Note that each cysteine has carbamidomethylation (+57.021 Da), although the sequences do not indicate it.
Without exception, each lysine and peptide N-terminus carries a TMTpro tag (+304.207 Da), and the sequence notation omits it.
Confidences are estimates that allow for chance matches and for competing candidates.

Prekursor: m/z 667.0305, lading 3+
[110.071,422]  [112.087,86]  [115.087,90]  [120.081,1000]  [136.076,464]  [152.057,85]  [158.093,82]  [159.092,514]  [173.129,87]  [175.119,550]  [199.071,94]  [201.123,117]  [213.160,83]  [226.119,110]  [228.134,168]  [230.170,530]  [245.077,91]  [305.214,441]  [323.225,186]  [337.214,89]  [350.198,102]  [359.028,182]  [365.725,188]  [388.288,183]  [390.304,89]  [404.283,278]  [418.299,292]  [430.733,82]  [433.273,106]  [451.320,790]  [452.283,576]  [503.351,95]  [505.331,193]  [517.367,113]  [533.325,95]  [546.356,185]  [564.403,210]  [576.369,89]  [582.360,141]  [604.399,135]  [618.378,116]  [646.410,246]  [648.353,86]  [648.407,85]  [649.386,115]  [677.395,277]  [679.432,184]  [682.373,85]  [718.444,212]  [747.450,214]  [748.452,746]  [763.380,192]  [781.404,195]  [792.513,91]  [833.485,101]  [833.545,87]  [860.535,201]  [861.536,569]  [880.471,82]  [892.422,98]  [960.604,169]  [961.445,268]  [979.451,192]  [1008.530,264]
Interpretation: FPQNSIGAVGSAMFLR (confidence 90%)
Chemical formula: C84[13C]7H144N22[15N]2O24S
Theoretical neutral mass: 1998.0682 Da
Precursor mass error: +0.8 ppm
Share of listed intensity explained: 26%
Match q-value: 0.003
Protein: Neurofibromin (NF1, P21359)
Location: 1397-1412
Observed mass: 1998.070 Da
What each peak is:
y1 +R: 175.119
y7: 781.404
y8 +V: 880.471
y10 +GA: 1008.530
b1 +F: 452.283
b3 +PQ: 677.395
y1-NH3: 158.093
internal GAV: 228.134
imm R-NH3: 112.087
imm F: 120.081
cleaved tag: 305.214

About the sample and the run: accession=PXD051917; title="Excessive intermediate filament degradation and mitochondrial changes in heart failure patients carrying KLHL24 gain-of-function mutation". Sampled organism(s): Homo sapiens. The protein sample was treated with trypsin for digestion. These are HCD spectra acquired on Orbitrap Exploris 480.